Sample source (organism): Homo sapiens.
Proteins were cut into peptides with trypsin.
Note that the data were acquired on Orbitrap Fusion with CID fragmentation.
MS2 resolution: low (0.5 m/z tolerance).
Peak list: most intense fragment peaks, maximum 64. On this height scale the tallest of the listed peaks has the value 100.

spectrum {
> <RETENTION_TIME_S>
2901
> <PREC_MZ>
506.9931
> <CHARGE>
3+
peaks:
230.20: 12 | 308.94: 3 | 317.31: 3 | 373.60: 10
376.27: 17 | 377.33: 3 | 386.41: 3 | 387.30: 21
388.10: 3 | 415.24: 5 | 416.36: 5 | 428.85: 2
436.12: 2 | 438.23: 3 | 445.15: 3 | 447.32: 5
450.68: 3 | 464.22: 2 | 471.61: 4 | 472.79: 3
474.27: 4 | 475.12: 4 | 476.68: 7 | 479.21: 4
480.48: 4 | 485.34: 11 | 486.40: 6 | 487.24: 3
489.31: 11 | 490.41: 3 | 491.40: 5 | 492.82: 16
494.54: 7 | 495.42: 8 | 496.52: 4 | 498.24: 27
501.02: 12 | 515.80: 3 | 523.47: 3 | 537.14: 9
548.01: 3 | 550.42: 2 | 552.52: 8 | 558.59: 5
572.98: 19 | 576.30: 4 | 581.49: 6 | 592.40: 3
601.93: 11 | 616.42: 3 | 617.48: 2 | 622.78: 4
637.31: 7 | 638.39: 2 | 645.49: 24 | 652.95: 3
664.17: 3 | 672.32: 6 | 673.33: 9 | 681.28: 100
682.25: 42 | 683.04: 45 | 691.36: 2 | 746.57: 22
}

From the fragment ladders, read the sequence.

Since the precursor at m/z 506.9931 has charge 3+, its neutral mass is 1517.957 Da.

In the y series, reading runs from the C-terminus and begins at water plus a proton (19.018):
y1 376.27: +357.25 = K(+229.16)
y2 489.31: +113.04 = L/I
y4 746.57: +257.26 = possibly A + W, or C(+57.02) + P, or E + Q, or R + T
From the last y ion up to MH+: 772.39 = possibly K(+229.16) + W, after taking off the terminal +229.16

For the b series, read from the N-terminus and start from a proton (1.007):
b1 317.31: +316.30 = S with the terminal +229.16
b2 416.36: +99.05 = V

The complement of y 746.57 lies 357.04 from b 416.36: K(+229.16)

That gives (+229.16)-SVK(+229.16){257.26}LK(+229.16); these steps do not settle the rest. L stands for leucine or isoleucine, which have the same mass.

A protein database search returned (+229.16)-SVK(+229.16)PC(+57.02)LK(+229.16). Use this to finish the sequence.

257.26 = PC(+57.02) (calculated 257.083)
Its calculated mass is 1517.957 Da, and the precursor gives 1517.957.

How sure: near certain, 99%
Fragment matches: 746.57 = y4; 387.30 = b3++; 376.27 = y1; 501.02 = precursor-H2O+++; 601.93 = y6++; 489.31 = y2; 373.60 = y4++; 552.52 = y5++; 416.36 = b2; 317.31 = b1; 490.41 = y2 isotope; 377.33 = y1 isotope